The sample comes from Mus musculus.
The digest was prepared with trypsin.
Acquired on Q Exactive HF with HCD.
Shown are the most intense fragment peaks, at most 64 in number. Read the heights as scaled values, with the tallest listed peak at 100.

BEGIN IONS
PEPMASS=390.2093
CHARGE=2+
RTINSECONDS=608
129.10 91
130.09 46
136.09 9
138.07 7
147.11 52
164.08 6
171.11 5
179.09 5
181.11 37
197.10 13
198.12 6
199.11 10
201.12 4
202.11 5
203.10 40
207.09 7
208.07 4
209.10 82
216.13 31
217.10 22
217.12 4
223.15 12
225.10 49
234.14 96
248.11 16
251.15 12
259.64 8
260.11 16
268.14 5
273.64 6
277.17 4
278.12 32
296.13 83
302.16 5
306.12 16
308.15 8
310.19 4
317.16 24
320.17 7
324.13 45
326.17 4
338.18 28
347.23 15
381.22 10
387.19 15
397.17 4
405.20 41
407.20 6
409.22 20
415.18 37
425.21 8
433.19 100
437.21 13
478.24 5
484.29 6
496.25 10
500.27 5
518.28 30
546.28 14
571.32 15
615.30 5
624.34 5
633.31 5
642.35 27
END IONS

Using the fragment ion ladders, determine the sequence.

A neutral mass of 778.404 Da follows from the precursor at m/z 390.2093 with charge 2+.

y series from the C-terminal end, starting value H2O + H+ (19.018):
y1 147.11: +128.09 = K
y2 234.14: +87.03 = S
y3 347.23: +113.09 = L/I
y4 484.29: +137.06 = H
y5 571.32: +87.03 = S
y6 642.35: +71.03 = A
What remains between the final y ion and the whole peptide (MH+)? 137.06 = H

b series, N-terminal residue first, counted from a proton (1.007):
b2 209.10: +208.09 = perhaps A + H (order unknown)
b3 296.13: +87.03 = S
b4 433.19: +137.06 = H
b5 546.28: +113.09 = L/I
b6 633.31: +87.03 = S
Mass difference, last b ion to MH+ minus H2O: 128.09 = K

The peptide assignment is HASHISK, for which the calculated mass is 778.409 Da. The ladders do not distinguish L from I.

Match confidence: 99%
Peak annotations: 433.19 -> b4, 234.14 -> y2, 129.10 -> y1-H2O, 296.13 -> b3, 209.10 -> b2, 147.11 -> y1, 225.10 -> internal-SH, 130.09 -> y1-NH3, 405.20 -> a4, 415.18 -> b4-H2O, 181.11 -> a2, 278.12 -> b3-H2O, 216.13 -> y2-H2O, 518.28 -> a5, 338.18 -> internal-SHI, 642.35 -> y6, 317.16 -> b6(2+), 217.10 -> b4(2+), 409.22 -> internal-ASHI, 347.23 -> y3, 571.32 -> y5, 546.28 -> b5, 197.10 -> internal-SH-CO, 251.15 -> internal-HI, 223.15 -> internal-HI-CO, 308.15 -> b6-H2O(2+), 425.21 -> internal-SHIS, 207.09 -> internal-SH-H2O, 320.17 -> internal-SHI-H2O, 484.29 -> y4, 273.64 -> b5(2+), 615.30 -> b6-H2O, 624.34 -> y6-H2O, 633.31 -> b6, 268.14 -> a3, 201.12 -> internal-IS, 217.12 -> y2-NH3